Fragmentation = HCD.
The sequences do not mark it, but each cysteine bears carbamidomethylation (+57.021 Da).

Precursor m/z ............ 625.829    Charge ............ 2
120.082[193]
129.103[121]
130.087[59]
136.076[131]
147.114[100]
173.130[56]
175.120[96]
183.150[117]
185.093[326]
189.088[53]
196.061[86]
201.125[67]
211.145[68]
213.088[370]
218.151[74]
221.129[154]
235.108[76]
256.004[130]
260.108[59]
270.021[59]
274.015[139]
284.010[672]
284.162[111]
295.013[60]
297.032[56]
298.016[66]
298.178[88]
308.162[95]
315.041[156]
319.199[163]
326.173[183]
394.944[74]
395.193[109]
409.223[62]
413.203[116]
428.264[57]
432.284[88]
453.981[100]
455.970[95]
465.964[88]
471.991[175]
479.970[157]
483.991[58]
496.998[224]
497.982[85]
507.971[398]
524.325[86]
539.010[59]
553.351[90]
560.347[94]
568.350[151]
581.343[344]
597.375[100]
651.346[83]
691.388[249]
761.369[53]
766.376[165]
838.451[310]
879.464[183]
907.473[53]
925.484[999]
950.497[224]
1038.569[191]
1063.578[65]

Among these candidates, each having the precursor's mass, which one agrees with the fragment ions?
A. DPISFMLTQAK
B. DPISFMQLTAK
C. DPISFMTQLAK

Choose B, DPISFMQLTAK. b and y ions matched in the spectrum: 10 for A, 12 for B and 10 for C.

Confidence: almost certain
What each peak is:
y1: 147.114
y2: 218.151
y3: 319.199
y4: 432.284
y5: 560.347
y6: 691.388
y7: 838.451
y8: 925.484
y9: 1038.569
b2: 213.088
b3: 326.173
b4: 413.203
y1-H2O: 129.103
y1-NH3: 130.087
y2-NH3: 201.125
y8-H2O: 907.473
b3-H2O: 308.162
b4-H2O: 395.193
a2: 185.093
a3: 298.178
internal-PI-CO: 183.150
internal-PI: 211.145
internal-SF: 235.108
internal-MQ: 260.108
imm. F: 120.082